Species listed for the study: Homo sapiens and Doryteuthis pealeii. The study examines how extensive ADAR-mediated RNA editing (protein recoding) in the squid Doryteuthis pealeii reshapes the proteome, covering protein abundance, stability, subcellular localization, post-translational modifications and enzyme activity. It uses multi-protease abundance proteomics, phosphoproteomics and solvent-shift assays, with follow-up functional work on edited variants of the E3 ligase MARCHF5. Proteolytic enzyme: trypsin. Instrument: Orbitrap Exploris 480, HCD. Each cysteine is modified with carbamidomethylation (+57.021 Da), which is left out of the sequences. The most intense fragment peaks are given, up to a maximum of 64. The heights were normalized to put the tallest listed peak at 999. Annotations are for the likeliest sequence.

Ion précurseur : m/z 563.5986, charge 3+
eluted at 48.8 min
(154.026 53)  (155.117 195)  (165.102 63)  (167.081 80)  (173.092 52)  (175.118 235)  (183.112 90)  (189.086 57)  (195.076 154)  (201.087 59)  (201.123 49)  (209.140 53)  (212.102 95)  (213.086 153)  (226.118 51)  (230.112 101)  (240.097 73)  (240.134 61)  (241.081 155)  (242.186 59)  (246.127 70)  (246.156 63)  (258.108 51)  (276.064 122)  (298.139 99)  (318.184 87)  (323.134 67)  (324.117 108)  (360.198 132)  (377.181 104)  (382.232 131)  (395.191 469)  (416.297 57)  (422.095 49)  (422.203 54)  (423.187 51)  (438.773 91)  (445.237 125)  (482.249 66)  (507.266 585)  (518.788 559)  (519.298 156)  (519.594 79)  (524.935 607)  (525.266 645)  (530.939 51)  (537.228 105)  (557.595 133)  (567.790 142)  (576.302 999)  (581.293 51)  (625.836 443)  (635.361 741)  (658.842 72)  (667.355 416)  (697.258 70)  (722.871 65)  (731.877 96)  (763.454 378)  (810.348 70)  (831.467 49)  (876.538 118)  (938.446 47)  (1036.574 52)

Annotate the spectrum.
y1 +R 175.118
y2 +A 246.156
y3 +N 360.198
y4 +F 507.266
y5 +K 635.361
y5^2 318.184
y6 +K 763.454
y6^2 382.232
y7 +L 876.538
y7^2 438.773
y8 +C 1036.574
y8^2 518.788
y9^2 +D 576.302
y10^2 +V 625.836
b2 +QE 258.108
y9-NH3^2 567.790
y11-H3PO4^2 667.355
y12-H3PO4^2 731.877
b2-H2O 240.097
b2-NH3 241.081
b3-NH3 422.095
a2 230.112
p-H3PO4^3 530.939
p-H2O^3 557.595
internal LK 242.186
internal DC 276.064

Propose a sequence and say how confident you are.
  QET[Phospho]VDCLKKFNAR, high, 99%

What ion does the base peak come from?
Ion: y9^2. m/z: 576.302. Corresponds to the last 9 residues (DCLKKFNAR), charge 2+.

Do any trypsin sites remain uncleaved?
It contains 2, located after K8 and K9.

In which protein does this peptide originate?
Calcium/calmodulin-dependent protein kinase type II subunit delta (CAMK2D, Q13557, Homo sapiens), residues 285 to 297; number of other genes with the same peptide: 1.